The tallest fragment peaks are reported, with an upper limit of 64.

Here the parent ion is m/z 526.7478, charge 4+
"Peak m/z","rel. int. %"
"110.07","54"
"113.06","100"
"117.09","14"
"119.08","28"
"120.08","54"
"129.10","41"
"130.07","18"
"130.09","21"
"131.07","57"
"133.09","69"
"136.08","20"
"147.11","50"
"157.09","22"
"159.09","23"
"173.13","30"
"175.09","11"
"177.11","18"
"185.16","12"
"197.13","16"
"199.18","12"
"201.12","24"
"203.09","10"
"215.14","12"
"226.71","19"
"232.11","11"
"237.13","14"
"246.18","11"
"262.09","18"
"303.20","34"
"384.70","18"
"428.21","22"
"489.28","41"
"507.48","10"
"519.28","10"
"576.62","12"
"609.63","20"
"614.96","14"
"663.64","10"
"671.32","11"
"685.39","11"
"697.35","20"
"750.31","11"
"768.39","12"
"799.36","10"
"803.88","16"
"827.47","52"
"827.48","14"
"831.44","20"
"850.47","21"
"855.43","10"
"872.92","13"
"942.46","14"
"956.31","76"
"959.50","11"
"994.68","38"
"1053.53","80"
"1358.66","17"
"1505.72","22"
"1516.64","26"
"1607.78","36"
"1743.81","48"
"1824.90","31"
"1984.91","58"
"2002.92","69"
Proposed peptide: TC[Carbamidomethyl]VHTFFDHQDQVWGVK
Reliability: 0.99
Close rivals: none close
Mass error: -0.5 ppm; Explained intensity: 41%; Cleavages seen: 13 of 16; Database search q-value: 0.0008; Protein match: Superkiller complex protein 8 (SKIC8, Q9GZS3); Taxon: Homo sapiens
Peak annotations: {"2002.92": "y16", "1984.91": "y16-18", "120.08": "imm F", "110.07": "imm H", "147.11": "y1", "1743.81": "y14", "129.10": "y1-18", "489.28": "y4", "303.20": "y3", "1824.90": "y15-18", "1516.64": "b12", "159.09": "imm W", "1505.72": "y12", "130.09": "y1-17", "831.44": "y7", "262.09": "b2", "1358.66": "y11", "803.88": "y13^2+", "942.46": "y8-17", "614.96": "y15^3+", "246.18": "y2", "750.31": "b12-17^2+", "671.32": "y11-17^2+", "959.50": "y8"}

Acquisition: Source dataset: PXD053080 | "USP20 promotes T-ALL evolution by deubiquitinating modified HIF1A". The sample originates from Homo sapiens. The sample: material: cell lysate immunoprecipitate; genotype: USP20-Flag overexpression; treatment: control IgG pull-down. Enzyme: trypsin. MS/MS acquired on Orbitrap Exploris 480. Where isotope peaks gave a fragment's charge, it was converted to its singly charged m/z.